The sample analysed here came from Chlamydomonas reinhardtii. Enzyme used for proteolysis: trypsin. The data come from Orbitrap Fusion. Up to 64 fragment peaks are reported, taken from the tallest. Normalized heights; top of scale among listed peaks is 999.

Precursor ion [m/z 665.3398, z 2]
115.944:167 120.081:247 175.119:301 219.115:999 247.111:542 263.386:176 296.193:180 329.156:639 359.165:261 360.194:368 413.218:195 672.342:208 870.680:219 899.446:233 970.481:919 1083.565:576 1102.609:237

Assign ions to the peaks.
175.119 (y1), 219.115 (a2), 247.111 (b2), 296.193 (b3-CH4SO), 360.194 (b3), 899.446 (y7), 970.481 (y8), 1083.565 (y9)

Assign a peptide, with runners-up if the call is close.
M(+15.99)VLANSVWTHR
Confidence: almost certain
Not ruled out: none in contention

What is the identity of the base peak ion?
You are looking at a2 at m/z 219.115, which corresponds to the first 2 residues (MV), charge 1+, minus CO.

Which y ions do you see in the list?
y1, y7, y8 and y9.